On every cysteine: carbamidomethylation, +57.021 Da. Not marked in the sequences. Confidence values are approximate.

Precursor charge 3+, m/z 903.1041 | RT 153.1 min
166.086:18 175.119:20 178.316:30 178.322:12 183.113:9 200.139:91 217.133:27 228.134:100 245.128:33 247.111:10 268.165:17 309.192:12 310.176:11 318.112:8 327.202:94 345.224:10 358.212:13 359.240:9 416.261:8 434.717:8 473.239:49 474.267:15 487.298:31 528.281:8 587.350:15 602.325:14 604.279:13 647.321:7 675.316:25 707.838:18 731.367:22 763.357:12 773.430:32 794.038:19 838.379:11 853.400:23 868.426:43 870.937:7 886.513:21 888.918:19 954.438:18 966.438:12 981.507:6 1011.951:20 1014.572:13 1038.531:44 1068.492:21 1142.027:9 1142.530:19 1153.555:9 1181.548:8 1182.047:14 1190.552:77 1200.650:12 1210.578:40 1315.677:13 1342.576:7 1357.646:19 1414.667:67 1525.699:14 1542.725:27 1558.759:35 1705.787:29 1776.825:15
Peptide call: NLVPFLDMAYQGFGDGIHEDAAAVR as its M+1 isotope [0.90]
PTMs: none
Elemental formula: C121H180N32O37S
Monoisotopic mass: 2705.2908 Da
Explained intensity: 79%
Residues the ladder does not order: N1-L2, A23-V24
What each peak is:
175.12: y1
200.14: a2
217.13: PF-CO internal
228.13: b2
245.13: PF internal
309.19: b3-H2O
310.18: b3-NH3
318.11: DMA internal
327.20: b3
345.22: y3
358.21: PFL internal
416.26: y4
434.72: y8(2+)
473.24: PFLD internal
487.30: y5
602.33: y6
604.28: PFLDM internal
675.32: PFLDMA internal
707.84: y14(2+)
731.37: y7
763.36: y15-NH3(2+)
794.04: y22(3+)
853.40: y16(2+)
868.43: y8
888.92: y17(2+)
954.44: y18(2+)
981.51: y9
1011.95: y19(2+)
1038.53: y10
1068.49: y20(2+)
1142.03: y21(2+)
1142.53: y21(2+) M+1
1153.56: y11
1181.55: b22(2+)
1182.05: y22-NH3(2+)
1190.55: y22(2+)
1210.58: y12
1357.65: y13
1414.67: y14
1525.70: y15-NH3
1542.73: y15
1705.79: y16
1776.83: y17

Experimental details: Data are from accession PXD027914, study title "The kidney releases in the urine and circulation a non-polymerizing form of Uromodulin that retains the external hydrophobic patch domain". The protease used was trypsin. The fragmentation method was HCD.